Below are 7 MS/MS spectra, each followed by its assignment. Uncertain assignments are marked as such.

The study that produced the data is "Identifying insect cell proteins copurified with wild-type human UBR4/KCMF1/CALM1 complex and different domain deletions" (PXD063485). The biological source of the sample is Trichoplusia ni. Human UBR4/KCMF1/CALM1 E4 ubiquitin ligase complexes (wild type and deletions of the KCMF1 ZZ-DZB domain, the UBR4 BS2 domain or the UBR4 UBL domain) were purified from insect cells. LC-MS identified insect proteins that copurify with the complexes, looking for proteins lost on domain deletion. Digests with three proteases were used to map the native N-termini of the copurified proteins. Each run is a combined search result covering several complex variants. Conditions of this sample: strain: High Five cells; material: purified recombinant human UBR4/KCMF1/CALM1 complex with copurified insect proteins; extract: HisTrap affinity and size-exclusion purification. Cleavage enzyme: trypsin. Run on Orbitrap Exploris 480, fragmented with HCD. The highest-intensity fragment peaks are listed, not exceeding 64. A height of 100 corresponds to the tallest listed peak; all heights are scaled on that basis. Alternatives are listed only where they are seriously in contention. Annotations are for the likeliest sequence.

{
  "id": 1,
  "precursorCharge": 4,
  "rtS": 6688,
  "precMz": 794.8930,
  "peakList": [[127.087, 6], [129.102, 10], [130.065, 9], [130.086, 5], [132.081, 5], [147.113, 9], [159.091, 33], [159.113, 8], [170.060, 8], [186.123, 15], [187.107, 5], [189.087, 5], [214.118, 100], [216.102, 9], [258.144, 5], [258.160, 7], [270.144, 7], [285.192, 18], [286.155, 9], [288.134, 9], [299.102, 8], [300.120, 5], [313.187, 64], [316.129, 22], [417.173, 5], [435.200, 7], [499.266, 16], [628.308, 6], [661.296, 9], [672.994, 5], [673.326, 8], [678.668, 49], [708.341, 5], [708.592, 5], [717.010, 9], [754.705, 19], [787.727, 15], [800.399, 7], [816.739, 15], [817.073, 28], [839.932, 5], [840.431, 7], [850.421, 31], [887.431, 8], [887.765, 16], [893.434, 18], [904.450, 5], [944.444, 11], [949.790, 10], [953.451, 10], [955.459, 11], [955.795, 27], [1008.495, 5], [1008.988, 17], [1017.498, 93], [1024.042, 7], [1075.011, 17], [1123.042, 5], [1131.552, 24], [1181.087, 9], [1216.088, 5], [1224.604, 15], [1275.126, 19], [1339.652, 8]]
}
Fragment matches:
ion	m/z
y(1) +K	147.113
y(3) +C[Carbamidomethyl]Q	435.200
y(5) +PE	661.296
y(14)²⁺	839.932
y(15)²⁺ +E	904.450
y(17)²⁺ +PE	1017.498
y(17)³⁺	678.668
y(18)²⁺ +D	1075.011
y(18)³⁺	717.010
y(19)²⁺ +L	1131.552
y(19)³⁺	754.705
y(20)²⁺ +V	1181.087
y(20)³⁺	787.727
y(21)²⁺ +S	1224.604
y(21)³⁺	816.739
y(22)²⁺ +T	1275.126
y(22)³⁺	850.421
y(23)²⁺ +E	1339.652
y(23)³⁺	893.434
y(24)³⁺ +W	955.459
b(2) +[Carbamyl]-GL	214.118
b(3) +V	313.187
b(4) +W	499.266
b(5) +E	628.308
y(1)-H2O	129.102
y(1)-NH3	130.086
y(2)-NH3	258.144
y(17)-H2O²⁺	1008.495
y(17)-NH3²⁺	1008.988
y(19)-NH3²⁺	1123.042
y(21)-NH3²⁺	1216.088
a(2)	186.123
a(3)	285.192
internal SV-CO	159.113
internal SV	187.107
internal TS	189.087
internal VW-CO	258.160
internal VW	286.155
internal WE-CO	288.134
internal WE	316.129
internal WET	417.173
W immonium	159.091
y(21)³⁺ M+1	817.073
y(14)²⁺ M+1	840.431
y(24)³⁺ M+1	955.795
Rank 1: [Carbamyl]-GLVWETSVLDPEEGIRFRGMSIPEC[Carbamidomethyl]QK [90%]
PTMs: carbamylation on the N-terminus and carbamidomethylation on C25; Molecular formula: C138H218N38O44S2; Precursor neutral mass: 3175.543 Da

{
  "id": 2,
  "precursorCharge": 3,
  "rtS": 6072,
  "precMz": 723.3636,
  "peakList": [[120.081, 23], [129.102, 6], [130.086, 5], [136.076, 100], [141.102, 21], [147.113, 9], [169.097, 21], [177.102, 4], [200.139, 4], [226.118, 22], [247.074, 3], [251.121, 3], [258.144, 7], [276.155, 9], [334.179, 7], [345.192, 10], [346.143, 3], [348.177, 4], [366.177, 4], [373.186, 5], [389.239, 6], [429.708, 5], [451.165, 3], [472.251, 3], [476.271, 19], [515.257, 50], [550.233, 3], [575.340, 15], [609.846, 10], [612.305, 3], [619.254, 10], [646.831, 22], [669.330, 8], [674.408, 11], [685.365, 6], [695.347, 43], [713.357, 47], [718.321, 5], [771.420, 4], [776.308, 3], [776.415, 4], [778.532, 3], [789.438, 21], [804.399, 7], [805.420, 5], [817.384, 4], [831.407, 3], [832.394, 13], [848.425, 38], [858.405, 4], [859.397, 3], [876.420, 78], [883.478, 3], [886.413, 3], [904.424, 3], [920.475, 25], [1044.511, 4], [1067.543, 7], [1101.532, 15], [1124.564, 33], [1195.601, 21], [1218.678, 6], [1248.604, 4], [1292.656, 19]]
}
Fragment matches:
ion	m/z
y(1) +K	147.113
y(2) +E	276.155
y(3) +I	389.239
y(4) +S	476.271
y(5) +V	575.340
y(6) +V	674.408
y(7) +D	789.438
y(8) +M	920.475
y(9) +F	1067.543
y(10) +G	1124.564
y(11) +A	1195.601
y(12) +P	1292.656
y(12)²⁺	646.831
b(4)	515.257
b(5) +P	612.305
b(6) +T	713.357
b(7) +Y	876.420
b(9) +PA	1044.511
b(10) +G	1101.532
b(11) +F	1248.604
y(1)-H2O	129.102
y(1)-NH3	130.086
y(2)-H2O	258.144
y(7)-H2O	771.420
b(6)-H2O	695.347
b(6)-H2O²⁺	348.177
b(7)-H2O	858.405
b(7)-NH3	859.397
b(7)-H2O²⁺	429.708
a(6)	685.365
a(7)	848.425
internal PA-CO	141.102
internal PA	169.097
internal PAG	226.118
internal MD	247.074
internal MDV	346.143
internal PAGF	373.186
internal GFMD	451.165
internal PAGFMD	619.254
F immonium	120.081
Y immonium	136.076
Rank 1: [Carbamyl]-VRTDPTYPAGFMDVVSIEK [85%]
PTMs: carbamylation on the N-terminus; Molecular formula: C96H150N24O31S; Precursor neutral mass: 2167.069 Da

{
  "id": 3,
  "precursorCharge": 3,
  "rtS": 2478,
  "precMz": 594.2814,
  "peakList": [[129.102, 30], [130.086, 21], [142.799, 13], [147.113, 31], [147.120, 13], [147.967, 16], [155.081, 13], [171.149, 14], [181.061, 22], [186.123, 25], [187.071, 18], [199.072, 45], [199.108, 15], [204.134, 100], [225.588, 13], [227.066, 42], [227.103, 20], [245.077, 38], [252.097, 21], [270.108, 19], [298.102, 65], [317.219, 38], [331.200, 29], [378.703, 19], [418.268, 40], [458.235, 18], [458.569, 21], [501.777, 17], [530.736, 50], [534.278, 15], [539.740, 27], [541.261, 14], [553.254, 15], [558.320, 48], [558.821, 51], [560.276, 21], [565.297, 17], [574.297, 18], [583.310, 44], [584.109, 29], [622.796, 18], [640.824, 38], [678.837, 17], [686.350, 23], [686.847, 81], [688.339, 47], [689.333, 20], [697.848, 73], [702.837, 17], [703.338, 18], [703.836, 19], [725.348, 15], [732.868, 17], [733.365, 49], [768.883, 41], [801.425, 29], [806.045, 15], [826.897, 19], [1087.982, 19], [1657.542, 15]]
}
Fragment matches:
ion	m/z
y(1) +K	147.113
y(2) +G	204.134
y(3) +I	317.219
y(4) +T	418.268
y(9)²⁺	501.777
y(10)²⁺ +Y	583.310
y(11)²⁺ +N[Deamidated]	640.824
y(12)²⁺ +N	697.848
y(13)²⁺ +A	733.365
y(14)²⁺ +A	768.883
b(2) +ED	245.077
y(1)-H2O	129.102
y(1)-NH3	130.086
y(2)-H2O	186.123
y(12)-NH3²⁺	689.333
b(2)-H2O	227.066
b(3)-H2O	298.102
Rank 1: EDAANN[Deamidated]YARGHYTIGK [95%]
PTMs: deamidation on N6; Molecular formula: C76H113N23O27; Precursor neutral mass: 1779.822 Da

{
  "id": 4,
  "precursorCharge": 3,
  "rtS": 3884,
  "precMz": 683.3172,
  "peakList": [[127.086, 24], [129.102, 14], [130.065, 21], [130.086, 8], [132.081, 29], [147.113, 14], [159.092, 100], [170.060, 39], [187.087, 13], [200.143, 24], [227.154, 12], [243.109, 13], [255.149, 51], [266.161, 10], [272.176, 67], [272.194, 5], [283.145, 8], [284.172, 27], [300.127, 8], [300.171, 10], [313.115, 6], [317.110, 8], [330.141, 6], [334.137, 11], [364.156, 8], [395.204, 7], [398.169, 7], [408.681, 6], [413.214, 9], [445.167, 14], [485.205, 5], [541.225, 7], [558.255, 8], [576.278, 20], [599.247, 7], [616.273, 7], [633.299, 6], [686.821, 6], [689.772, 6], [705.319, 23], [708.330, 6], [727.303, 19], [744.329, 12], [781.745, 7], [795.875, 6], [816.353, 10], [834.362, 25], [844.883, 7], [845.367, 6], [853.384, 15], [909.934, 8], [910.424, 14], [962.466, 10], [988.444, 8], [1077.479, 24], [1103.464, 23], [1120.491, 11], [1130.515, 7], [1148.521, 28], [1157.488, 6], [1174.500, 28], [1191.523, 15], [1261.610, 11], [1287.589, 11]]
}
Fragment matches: no assignments
Rank 1: no reliable match
Precursor neutral mass: 2046.930 Da

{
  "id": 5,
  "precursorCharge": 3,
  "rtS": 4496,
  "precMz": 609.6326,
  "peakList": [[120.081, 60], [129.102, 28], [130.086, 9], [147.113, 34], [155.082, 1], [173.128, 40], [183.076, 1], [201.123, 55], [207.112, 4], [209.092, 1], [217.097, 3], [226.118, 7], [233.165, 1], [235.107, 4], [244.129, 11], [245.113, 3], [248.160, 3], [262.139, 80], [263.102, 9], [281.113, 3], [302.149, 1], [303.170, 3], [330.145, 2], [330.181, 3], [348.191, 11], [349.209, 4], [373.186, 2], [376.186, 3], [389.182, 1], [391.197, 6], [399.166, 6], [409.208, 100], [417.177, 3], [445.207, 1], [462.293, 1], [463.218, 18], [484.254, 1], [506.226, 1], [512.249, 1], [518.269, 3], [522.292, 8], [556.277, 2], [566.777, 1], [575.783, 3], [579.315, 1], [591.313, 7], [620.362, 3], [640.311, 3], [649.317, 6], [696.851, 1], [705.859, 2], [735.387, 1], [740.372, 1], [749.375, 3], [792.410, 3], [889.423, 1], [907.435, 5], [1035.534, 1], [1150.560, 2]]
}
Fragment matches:
ion	m/z
y(1) +K	147.113
y(2) +T	248.160
y(3) +T	349.209
y(4) +I	462.293
y(6) +GT	620.362
y(7) +D	735.387
y(8) +G	792.410
y(9) +D	907.435
y(10) +K	1035.534
y(10)²⁺	518.269
y(11) +D	1150.560
y(11)²⁺	575.783
y(12)²⁺ +F	649.317
y(13)²⁺ +L	705.859
y(14)²⁺ +S	749.375
b(2) +[Glu->pyro-Glu]-EA	183.076
b(3) +F	330.145
b(4) +S	417.177
y(1)-H2O	129.102
y(1)-NH3	130.086
y(9)-H2O	889.423
y(11)-H2O²⁺	566.777
y(12)-H2O²⁺	640.311
y(13)-H2O²⁺	696.851
y(14)-H2O²⁺	740.372
b(4)-H2O	399.166
b(5)-H2O	512.249
a(2)	155.082
a(3)	302.149
a(4)	389.182
internal FSL-H2O	330.181
internal FSL	348.191
internal LFD	376.186
internal FDK	391.197
internal SLFD	463.218
internal FDKD	506.226
F immonium	120.081
Rank 1: [Glu->pyro-Glu]-EAFSLFDKDGDGTITTK [70%]
Precursor neutral mass: 1825.876 Da

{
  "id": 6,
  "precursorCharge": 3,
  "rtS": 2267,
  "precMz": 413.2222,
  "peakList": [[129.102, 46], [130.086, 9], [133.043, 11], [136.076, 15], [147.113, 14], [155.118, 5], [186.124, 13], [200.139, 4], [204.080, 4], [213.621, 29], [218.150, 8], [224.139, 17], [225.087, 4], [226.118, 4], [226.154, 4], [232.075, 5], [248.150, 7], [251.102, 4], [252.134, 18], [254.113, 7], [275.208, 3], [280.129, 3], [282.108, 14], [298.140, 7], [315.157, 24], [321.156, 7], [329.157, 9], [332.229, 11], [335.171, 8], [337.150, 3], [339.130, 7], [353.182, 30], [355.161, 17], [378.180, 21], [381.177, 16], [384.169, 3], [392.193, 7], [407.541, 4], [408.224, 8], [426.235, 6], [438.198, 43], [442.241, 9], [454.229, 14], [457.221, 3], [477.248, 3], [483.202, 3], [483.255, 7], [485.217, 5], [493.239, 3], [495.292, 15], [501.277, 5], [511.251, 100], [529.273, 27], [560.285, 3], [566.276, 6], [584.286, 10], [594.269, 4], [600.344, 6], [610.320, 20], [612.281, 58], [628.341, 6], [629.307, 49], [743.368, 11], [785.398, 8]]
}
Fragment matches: no assignments
Rank 1: no confident match
Precursor neutral mass: 1236.645 Da

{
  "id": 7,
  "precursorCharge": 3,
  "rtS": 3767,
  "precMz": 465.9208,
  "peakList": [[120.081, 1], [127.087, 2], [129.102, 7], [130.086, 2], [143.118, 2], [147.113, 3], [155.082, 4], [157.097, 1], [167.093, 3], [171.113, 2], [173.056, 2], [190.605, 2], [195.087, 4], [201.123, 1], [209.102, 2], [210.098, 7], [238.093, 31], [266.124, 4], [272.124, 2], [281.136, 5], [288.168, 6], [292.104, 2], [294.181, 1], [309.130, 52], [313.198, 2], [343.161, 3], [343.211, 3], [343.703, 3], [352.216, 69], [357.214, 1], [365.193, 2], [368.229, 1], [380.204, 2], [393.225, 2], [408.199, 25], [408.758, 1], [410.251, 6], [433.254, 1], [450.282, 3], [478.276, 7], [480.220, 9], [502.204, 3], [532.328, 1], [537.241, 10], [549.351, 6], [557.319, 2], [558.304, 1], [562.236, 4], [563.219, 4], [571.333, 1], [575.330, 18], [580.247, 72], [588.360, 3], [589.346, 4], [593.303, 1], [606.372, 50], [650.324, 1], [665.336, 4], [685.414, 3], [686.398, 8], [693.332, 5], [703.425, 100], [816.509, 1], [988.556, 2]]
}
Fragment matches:
ion	m/z
y(1) +K	147.113
y(2) +F	294.181
y(3) +R	450.282
y(4) +V	549.351
y(5) +G	606.372
y(6) +P	703.425
y(6)²⁺	352.216
y(7) +I	816.509
y(7)²⁺	408.758
y(9) +GD	988.556
b(2) +[Carbamyl]-GH	238.093
b(3) +A	309.130
b(4) +V	408.199
b(6) +GD	580.247
b(7) +I	693.332
y(1)-H2O	129.102
y(1)-NH3	130.086
y(3)-NH3	433.254
y(4)-NH3	532.328
y(5)-NH3	589.346
y(6)-NH3	686.398
y(6)-NH3²⁺	343.703
b(6)-H2O	562.236
a(2)	210.098
a(3)	281.136
a(4)	380.204
a(7)	665.336
internal PG-CO	127.087
internal AV-CO	143.118
internal PG	155.082
internal VG	157.097
internal AV	171.113
internal GD	173.056
internal HA	209.102
internal VGD	272.124
internal GVR	313.198
internal AVGD	343.161
internal HAVG	365.193
internal PGVR	410.251
internal PGVRF	557.319
F immonium	120.081
Rank 1: [Carbamyl]-GHAVGDIPGVRFK [90%]
PTMs: carbamylation on the N-terminus; Molecular formula: C62H98N20O17; Precursor neutral mass: 1394.741 Da